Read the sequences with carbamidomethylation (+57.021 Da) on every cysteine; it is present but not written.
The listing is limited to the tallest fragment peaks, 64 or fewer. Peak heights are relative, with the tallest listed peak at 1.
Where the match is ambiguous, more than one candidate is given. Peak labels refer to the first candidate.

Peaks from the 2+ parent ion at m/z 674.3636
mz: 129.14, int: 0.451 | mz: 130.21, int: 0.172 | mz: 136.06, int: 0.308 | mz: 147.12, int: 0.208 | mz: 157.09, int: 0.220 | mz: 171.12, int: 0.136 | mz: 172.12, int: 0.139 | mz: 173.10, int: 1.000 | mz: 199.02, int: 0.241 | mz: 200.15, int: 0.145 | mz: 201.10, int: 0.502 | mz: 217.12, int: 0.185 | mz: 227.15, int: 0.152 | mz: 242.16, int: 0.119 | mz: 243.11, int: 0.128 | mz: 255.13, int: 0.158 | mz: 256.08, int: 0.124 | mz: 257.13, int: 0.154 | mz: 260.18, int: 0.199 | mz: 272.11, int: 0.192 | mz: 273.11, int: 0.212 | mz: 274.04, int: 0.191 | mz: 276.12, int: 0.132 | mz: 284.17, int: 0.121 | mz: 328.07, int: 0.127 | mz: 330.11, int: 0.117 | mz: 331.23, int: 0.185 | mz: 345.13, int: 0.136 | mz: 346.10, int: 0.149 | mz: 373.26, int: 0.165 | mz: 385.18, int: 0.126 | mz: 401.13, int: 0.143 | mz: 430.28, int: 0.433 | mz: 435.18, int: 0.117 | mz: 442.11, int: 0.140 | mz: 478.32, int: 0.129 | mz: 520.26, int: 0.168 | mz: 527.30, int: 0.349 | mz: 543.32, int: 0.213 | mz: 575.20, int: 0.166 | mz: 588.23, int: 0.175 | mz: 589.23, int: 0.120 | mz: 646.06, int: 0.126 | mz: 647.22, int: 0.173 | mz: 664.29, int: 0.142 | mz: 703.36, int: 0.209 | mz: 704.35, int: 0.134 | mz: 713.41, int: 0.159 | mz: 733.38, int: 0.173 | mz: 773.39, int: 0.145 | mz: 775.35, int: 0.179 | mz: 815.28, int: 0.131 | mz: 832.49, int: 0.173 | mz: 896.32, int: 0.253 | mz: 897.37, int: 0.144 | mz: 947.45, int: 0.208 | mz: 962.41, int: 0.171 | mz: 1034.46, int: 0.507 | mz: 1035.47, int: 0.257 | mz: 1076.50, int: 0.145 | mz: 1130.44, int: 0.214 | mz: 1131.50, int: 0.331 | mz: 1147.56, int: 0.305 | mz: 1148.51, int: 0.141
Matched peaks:
147.12: y1
260.18: y2
373.26: y3
430.28: y4
543.32: y5
703.36: y6
832.49: y7
947.45: y8
1034.46: y9
1147.56: y10
201.10: b2
401.13: b4
129.14: y1-H2O
242.16: y2-H2O
243.11: y2-NH3
173.10: a2
1035.47: y9 isotope
1148.51: y10 isotope
Peptide call: SILSDECIGLIK
Confidence in the match: secure
Molecular formula: C58H102N14O20S | Bond coverage: 10 of 11 | Source protein: Sulfotransferase family protein (Tery_4435, Q10WF2) | Taxon: Trichodesmium erythraeum | Neutral mass: 1346.713 Da | Order not fixed by the main ion series: S1-I2

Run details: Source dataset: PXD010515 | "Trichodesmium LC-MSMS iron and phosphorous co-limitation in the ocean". The sample was taken from Trichodesmium erythraeum IMS101. Conditions of this sample: strain: IMS101. Peptides were produced with trypsin as the protease. Recorded on Orbitrap Fusion. Low-resolution MS/MS; allow 0.5 m/z on fragment masses.